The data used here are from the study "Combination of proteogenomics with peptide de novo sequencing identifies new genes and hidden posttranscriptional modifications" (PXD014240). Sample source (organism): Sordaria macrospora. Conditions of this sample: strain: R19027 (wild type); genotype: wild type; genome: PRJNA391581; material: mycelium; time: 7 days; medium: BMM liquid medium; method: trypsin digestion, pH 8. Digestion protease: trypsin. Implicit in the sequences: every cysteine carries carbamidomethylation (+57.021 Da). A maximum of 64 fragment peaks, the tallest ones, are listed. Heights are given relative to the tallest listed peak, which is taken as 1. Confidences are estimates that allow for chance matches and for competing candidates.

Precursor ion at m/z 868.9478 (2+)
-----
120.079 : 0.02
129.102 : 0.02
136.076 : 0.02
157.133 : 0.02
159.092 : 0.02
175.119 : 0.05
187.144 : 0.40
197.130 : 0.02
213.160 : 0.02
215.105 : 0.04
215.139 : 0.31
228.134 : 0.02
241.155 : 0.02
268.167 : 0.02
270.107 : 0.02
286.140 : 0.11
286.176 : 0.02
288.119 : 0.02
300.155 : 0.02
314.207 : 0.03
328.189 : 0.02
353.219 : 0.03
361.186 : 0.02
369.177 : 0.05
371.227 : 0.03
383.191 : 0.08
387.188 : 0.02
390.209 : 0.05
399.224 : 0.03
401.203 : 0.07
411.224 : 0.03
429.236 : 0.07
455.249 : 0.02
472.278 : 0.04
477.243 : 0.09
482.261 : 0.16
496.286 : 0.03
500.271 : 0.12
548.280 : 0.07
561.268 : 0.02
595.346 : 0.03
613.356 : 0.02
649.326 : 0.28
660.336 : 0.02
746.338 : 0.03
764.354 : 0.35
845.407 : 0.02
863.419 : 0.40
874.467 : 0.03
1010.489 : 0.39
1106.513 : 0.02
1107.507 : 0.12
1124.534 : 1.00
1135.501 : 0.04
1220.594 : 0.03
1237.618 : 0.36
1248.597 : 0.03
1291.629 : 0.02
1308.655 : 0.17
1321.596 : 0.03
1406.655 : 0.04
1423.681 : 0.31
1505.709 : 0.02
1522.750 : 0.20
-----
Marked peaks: y1 175.12, y3 390.21, y4 477.24, y5 548.28, y6 649.33, y7 764.35, y8 863.42, y9 1010.49, y10 1124.53, y11 1237.62, y12 1308.66, y13 1423.68, y14 1522.75, b2 215.14, b3 314.21, b4 429.24, b5 500.27, b6 613.36, b8 874.47, y7-18 746.34, y8-18 845.41, y10-18 1106.51, y10-17 1107.51, y11-17 1220.59, y12-17 1291.63, y13-17 1406.66, b2-18 197.13, b4-18 411.22, b5-18 482.26, b6-18 595.35, a2 187.14, a5 472.28, internal-IV 213.16, internal-VD 215.11, internal-IN 228.13, internal-DTA-18 270.11, internal-VDA 286.14, internal-DTA 288.12, internal-DAI 300.16, internal-IVD 328.19, internal-NFV 361.19, internal-VDTA 387.19, internal-IVDA 399.22, immonium F 120.08
Sequence: TIVDAINFVDTASSQR
Chance of being right: 99%
Modifications: none; Chemical formula: C74H121N21O27; Explained intensity: 90%; Backbone bonds with an ion: 13 of 15; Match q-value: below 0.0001; Protein: FAD/NAD(P)-binding domain-containing protein (SMACR_05687, A0A8S8ZW16); Taxon: Sordaria macrospora; Measured neutral mass: 1735.881 Da; Specificity: one end was not made by the enzyme; Stretches of unproven order: T1-I2, S14-Q15